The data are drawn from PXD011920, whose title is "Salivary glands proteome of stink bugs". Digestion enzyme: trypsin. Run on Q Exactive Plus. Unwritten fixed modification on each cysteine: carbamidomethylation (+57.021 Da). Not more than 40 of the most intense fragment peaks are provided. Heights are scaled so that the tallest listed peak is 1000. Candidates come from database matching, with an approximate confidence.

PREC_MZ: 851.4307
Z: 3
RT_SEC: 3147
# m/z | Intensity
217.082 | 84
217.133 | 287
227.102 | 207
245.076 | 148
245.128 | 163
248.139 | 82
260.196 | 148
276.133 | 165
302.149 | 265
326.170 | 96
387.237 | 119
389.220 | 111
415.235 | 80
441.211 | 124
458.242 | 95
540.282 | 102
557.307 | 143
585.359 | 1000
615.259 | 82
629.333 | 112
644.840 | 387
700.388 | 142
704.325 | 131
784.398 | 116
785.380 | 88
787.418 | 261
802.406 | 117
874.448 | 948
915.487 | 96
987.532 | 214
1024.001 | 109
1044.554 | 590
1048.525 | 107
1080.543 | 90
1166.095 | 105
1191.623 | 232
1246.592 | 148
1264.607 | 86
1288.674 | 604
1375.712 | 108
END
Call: QFISVASSIDESPFGISSDPEVLK (confidence 0.99)
Modified residues: none
Formula: C114H178N26O40
Calculated mass: 2551.2694 Da
Bonds covered: 13 of 23
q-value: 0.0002
Neutral mass: 2551.270 Da
Stretches of unproven order: Q1-F2, S4-D10, P20-V22, L23-K24
Assignments:
- 585.359: y5
- 874.448: y8
- 1288.674: y12
- 1044.554: y10
- 644.840: y12 2+
- 217.133: int(PF-CO)
- 302.149: int(PFG)
- 787.418: y7
- 1191.623: y11
- 987.532: y9
- 227.102: int(PE)
- 276.133: b2
- 245.128: int(PF)
- 260.196: y2
- 245.076: int(DE)
- 1246.592: b12-H2O
- 557.307: b5-H2O
- 700.388: y6
- 802.406: b8-H2O
- 629.333: b6-NH3
- 389.220: b3
- 1375.712: y13
- 1048.525: b10
- 326.170: int(PEV)
- 915.487: b9-H2O
- 458.242: b4-H2O
- 1264.607: b12
- 217.082: int(ES)
- 248.139: a2
- 415.235: int(PFGI)